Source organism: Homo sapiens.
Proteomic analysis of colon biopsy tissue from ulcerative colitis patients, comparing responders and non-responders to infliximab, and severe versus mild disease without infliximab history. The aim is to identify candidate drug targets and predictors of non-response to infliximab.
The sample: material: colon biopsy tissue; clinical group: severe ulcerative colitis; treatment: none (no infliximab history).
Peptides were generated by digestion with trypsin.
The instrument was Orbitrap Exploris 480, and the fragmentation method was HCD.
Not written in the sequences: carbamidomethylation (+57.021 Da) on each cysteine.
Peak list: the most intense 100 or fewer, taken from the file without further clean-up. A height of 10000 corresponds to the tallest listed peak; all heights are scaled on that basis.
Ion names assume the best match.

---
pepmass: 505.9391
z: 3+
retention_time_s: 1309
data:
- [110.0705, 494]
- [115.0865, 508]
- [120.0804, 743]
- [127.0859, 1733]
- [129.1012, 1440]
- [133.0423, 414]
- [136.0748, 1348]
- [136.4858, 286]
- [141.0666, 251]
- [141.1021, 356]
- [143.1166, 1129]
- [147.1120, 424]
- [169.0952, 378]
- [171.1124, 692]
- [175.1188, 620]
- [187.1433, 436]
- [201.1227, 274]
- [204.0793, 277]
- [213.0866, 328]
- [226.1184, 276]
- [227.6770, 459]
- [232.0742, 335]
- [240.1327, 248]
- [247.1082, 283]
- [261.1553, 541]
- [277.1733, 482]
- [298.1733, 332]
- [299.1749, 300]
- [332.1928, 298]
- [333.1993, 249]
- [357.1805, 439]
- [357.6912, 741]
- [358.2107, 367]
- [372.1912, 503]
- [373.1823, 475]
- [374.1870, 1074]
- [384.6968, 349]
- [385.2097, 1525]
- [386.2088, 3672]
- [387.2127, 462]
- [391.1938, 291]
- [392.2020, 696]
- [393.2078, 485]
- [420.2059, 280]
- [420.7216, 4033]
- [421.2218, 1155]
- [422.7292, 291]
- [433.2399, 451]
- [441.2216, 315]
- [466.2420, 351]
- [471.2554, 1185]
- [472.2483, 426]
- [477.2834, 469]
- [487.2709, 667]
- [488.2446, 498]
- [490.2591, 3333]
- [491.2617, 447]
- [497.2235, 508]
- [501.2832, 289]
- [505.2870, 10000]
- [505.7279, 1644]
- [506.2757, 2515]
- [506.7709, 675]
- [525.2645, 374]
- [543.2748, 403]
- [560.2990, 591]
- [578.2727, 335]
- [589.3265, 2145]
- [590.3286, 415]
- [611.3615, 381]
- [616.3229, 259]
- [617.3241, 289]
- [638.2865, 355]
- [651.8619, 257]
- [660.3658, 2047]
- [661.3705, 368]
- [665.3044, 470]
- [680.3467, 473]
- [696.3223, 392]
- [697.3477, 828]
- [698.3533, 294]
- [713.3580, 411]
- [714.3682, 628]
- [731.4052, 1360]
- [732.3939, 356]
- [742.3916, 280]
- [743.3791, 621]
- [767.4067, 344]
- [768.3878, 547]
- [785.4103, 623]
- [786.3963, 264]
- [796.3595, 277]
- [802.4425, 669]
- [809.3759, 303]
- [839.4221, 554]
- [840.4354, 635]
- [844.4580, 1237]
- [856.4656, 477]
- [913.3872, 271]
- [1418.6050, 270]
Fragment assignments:
* 147.1120 = y1
* 261.1553 = y2
* 332.1928 = y3
* 433.2399 = y4
* 490.2591 = y5
* 589.3265 = y6
* 660.3658 = y7
* 731.4052 = y8
* 802.4425 = y9
* 487.2709 = y10++
* 171.1124 = b2
* 543.2748 = b6
* 714.3682 = b7
* 357.6912 = b7++
* 785.4103 = b8
* 129.1012 = y1-H2O
* 472.2483 = y5-H2O
* 525.2645 = b6-H2O
* 697.3477 = b7-NH3
* 767.4067 = b8-H2O
* 768.3878 = b8-NH3
* 384.6968 = b8-NH3++
* 839.4221 = b9-NH3
* 143.1166 = a2
* 491.2617 = y5 M+1
* 590.3286 = y6 M+1
* 661.3705 = y7 M+1
* 698.3533 = b7-NH3 M+1
Top candidate: LGATAEK[Carbamyl]AAAVGTANK (prob. 90%)
Modified residues: carbamylation on K7
Molecular formula: C63H110N20O23
Mass error: -6.5 ppm
Bonds covered: 11 of 15
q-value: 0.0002
Protein: Vinculin (VCL, P18206)
Protein positions: 640-655
Taxon: Homo sapiens
Order not shown by the fragments: L1-G2, A3-E6